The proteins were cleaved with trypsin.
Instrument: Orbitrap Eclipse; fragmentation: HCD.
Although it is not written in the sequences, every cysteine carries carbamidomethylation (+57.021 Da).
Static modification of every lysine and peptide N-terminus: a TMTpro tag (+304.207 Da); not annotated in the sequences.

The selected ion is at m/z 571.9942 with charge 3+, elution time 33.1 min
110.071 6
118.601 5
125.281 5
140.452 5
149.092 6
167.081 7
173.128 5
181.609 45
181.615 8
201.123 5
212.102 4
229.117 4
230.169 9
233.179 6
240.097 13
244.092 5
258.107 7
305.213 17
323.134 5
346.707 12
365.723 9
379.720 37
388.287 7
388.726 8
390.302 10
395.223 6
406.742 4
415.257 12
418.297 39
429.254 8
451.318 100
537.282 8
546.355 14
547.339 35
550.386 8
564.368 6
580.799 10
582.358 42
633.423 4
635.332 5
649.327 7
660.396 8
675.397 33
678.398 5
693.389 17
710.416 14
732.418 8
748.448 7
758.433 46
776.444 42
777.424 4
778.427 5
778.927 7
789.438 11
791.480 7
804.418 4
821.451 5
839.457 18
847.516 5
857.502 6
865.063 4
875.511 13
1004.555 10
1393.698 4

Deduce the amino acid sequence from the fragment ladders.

With a charge of 3+, the precursor at m/z 571.9942 amounts to 1712.961 Da as a neutral molecule.

y series, C-terminal residue first, counted from water plus a proton (19.018):
y1 451.318: +432.300 = K(+304.21)
y2 582.358: +131.040 = M
y3 710.416: +128.058 = Q
y4 839.457: +129.041 = E
What remains between the final y ion and the whole peptide (MH+)? 874.51 = a gap of unknown composition

b fragments, read from the N-terminus, starting with one proton (1.007):
b1 418.297: +417.290 = L/I with the terminal +304.21
b2 547.339: +129.042 = E
b3 675.397: +128.058 = Q
b4 776.444: +101.047 = T
b5 875.511: +99.067 = V
b6 1004.555: +129.044 = E
MH+ less water exceeds the last b ion by 691.40, corresponding to a gap of unknown composition

LEQTVEQMK, calculated mass 1712.963 Da, is the peptide that was matched. The masses do not tell L from I, so that choice is not read from the ladders.

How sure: confident
Peak identities:
- 451.318: y1 +K
- 582.358: y2 +M
- 710.416: y3 +Q
- 839.457: y4 +E
- 418.297: b1 +L
- 547.339: b2 +E
- 675.397: b3 +Q
- 776.444: b4 +T
- 875.511: b5 +V
- 1004.555: b6 +E
- 693.389: y3-NH3
- 821.451: y4-H2O
- 758.433: b4-H2O
- 857.502: b5-H2O
- 390.302: a1
- 748.448: a4
- 847.516: a5
- 173.128: internal-TV-CO
- 201.123: internal-TV
- 229.117: internal-VE
- 240.097: internal-EQ-H2O
- 258.107: internal-EQ
- 305.213: intact tag